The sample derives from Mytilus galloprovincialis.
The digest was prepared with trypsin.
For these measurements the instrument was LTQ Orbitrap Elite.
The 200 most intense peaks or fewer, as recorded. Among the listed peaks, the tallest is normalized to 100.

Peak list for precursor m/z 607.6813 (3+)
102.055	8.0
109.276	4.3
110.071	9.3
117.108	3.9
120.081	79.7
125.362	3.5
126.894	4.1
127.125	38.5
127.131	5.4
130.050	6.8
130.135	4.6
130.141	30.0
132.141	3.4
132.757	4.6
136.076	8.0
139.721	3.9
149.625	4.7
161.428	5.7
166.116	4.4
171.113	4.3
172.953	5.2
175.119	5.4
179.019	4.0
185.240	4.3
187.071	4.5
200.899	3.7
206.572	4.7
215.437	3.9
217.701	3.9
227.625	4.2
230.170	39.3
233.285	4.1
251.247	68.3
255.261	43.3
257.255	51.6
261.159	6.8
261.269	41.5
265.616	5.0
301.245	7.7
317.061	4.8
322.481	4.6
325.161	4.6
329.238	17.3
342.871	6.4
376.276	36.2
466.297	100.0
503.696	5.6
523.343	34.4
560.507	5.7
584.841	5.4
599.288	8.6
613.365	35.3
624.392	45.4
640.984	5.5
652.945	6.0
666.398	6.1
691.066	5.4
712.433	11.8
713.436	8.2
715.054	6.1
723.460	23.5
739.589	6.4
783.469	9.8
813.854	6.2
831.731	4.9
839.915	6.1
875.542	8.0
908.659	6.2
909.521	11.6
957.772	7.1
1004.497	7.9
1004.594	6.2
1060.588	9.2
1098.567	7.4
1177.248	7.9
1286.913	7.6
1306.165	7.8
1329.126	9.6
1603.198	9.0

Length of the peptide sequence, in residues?
The peptide is 12 residues long.

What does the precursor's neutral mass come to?
Using (m/z − 1.00728) × 3, the mass is 1820.022 Da.

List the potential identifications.
[TMT6plex]-VHFVAEGEVTFK[TMT6plex]
P(correct): 0.99

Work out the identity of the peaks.
102.06: Imm-E | 110.07: Imm-H | 120.08: Imm-F | 127.13: reporter | 127.13: reporter | 130.14: reporter | 130.14: reporter | 171.11: internal VA | 187.07: internal EG | 230.17: whole tag | 301.25: a1 | 329.24: b1 | 376.28: y1 | 466.30: b2 | 523.34: y2 | 613.37: b3 | 624.39: y3 | 712.43: b4 | 713.44: b4 isotope | 723.46: y4 | 783.47: b5 | 909.52: y6 | 1098.57: b8

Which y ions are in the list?
y1, y2, y3, y4 and y6.

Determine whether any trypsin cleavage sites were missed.
There are none.